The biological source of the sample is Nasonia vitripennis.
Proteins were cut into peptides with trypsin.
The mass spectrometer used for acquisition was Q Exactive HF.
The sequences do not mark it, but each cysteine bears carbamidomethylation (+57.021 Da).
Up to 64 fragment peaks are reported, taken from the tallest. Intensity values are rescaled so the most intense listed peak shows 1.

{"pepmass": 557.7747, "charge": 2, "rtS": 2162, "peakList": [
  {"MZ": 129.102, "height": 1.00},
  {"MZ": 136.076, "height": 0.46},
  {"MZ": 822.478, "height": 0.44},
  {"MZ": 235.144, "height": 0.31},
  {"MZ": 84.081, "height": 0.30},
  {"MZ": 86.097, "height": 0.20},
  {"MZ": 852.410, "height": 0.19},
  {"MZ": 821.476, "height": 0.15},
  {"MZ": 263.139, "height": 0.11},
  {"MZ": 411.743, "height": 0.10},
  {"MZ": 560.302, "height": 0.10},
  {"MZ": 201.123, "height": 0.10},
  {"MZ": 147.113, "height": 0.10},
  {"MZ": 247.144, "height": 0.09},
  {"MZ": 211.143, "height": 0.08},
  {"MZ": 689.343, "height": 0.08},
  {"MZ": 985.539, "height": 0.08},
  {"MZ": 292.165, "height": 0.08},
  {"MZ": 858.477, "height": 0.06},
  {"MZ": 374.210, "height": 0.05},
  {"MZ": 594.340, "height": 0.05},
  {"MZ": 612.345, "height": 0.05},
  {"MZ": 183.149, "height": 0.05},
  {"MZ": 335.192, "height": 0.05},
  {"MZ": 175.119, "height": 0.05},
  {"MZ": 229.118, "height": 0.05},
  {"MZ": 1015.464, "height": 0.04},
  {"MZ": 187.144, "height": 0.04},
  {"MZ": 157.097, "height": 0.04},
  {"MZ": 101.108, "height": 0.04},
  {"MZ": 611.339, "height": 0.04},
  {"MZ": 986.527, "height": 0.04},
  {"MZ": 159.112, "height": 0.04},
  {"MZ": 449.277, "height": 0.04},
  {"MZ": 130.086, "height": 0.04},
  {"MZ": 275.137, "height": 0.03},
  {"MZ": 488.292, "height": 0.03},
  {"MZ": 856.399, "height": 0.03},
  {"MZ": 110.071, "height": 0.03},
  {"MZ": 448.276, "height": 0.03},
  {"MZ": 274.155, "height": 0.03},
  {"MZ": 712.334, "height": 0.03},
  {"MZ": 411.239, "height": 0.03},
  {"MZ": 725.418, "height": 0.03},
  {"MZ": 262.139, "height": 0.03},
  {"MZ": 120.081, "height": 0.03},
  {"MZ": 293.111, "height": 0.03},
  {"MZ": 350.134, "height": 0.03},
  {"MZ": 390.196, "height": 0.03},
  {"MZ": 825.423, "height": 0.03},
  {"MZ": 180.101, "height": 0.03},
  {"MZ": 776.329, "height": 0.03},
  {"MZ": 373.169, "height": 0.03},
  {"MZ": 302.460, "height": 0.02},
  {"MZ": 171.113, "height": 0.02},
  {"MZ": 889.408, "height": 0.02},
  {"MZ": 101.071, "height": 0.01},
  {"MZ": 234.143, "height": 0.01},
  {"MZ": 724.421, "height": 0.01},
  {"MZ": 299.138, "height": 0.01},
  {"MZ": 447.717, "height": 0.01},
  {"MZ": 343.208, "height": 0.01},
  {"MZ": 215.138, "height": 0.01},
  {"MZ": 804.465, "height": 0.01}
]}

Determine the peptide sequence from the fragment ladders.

Precursor (2+) at m/z 557.7747: neutral mass 1113.535 Da.

Start at 19.018 (water plus a proton) and follow the y series from the C-terminus:
y1 147.113: +128.095 = K
y2 262.139: +115.026 = D
y3 390.196: +128.057 = Q
y5 560.302: +170.106 = possibly A + V, or G + L/I
y6 689.343: +129.041 = E
y7 852.410: +163.067 = Y
y8 1015.464: +163.054 = Y
End of the y ladder to MH+: 99.08 = V

What the steps support is VYYE<gap 170.106>QDK; they leave the rest open.

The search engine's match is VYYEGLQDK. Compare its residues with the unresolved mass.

170.106 Da is GL, whose residues add up to 170.106.
Peptide mass: 1113.534 Da (calculated).

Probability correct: 99%
Ions assigned: 84.08 (imm(K-NH3)), 86.10 (imm(L/I)), 101.07 (imm(Q)), 101.11 (imm(K)), 129.10 (y1-H2O), 130.09 (y1-NH3), 136.08 (imm(Y)), 147.11 (y1), 235.14 (a2), 262.14 (y2), 263.14 (b2), 350.13 (internal YEG), 373.17 (y3-NH3), 390.20 (y3), 560.30 (y5), 689.34 (y6), 852.41 (y7), 1015.46 (y8)
Probably co-isolated: KYPLYLSTK, 2+, precursor 556.82. Ions: 292.17 (b2), 335.19 (y3), 448.28 (y4), 611.34 (y5), 724.42 (y6), 821.48 (y7)